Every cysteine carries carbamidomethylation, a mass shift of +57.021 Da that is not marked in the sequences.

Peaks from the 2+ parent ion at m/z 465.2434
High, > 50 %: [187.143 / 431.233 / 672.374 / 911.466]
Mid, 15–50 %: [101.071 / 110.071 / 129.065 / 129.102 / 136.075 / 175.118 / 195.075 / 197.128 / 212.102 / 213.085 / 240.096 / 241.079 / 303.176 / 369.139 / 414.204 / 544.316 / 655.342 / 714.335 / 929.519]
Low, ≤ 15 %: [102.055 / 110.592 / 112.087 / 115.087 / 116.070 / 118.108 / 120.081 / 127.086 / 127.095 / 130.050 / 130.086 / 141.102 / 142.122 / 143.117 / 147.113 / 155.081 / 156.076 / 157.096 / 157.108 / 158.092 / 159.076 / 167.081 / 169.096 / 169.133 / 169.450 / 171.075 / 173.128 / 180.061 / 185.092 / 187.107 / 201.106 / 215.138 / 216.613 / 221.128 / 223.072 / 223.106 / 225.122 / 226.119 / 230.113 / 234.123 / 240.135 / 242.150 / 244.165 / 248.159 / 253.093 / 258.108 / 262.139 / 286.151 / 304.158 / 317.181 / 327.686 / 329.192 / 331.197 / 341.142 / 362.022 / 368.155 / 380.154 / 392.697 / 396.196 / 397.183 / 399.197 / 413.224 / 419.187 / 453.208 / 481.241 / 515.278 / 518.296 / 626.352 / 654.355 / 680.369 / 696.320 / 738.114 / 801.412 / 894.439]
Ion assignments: 175.118 (y(1) +R), 303.176 (y(2) +Q), 431.233 (y(3) +Q), 544.316 (y(4) +I), 672.374 (y(5) +Q), 801.412 (y(6) +E), 258.108 (b(2) +QE), 157.108 (y(1)-H2O), 158.092 (y(1)-NH3), 286.151 (y(2)-NH3), 413.224 (y(3)-H2O), 414.204 (y(3)-NH3), 655.342 (y(5)-NH3), 392.697 (y(6)-NH3^2), 240.096 (b(2)-H2O), 241.079 (b(2)-NH3), 368.155 (b(3)-H2O), 369.139 (b(3)-NH3), 481.241 (b(4)-H2O), 101.071 (a(1)), 230.113 (a(2)), 102.055 (E immonium), 112.087 (R-NH3 immonium)
Ranked matches:
1. QEQIQQR (confidence 99%)
Modified residues: none
Elemental formula: C37H64N14O14
Calculated monoisotopic mass: 928.4726 Da
Precursor mass error: -0.4 ppm
Cleavages seen: 6 of 6
Source protein: Septin (DASC09_056940, A0AAV5QUT5)
Residues: 440-446
Neutral mass: 928.472 Da
Residues whose order the peaks leave open: none

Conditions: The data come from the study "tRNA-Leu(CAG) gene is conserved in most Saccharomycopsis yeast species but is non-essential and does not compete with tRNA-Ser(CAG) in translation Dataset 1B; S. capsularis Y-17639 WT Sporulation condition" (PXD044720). Species sampled: Saccharomycopsis capsularis. The sample: strain: Y-17639; genotype: wild type; material: cells; medium: YM agar; time: 24 days; condition: sporulation. Enzymatic digestion was performed using trypsin. MS instrument: Q Exactive. Fragments with a clear isotope pattern were recalculated as singly charged ions.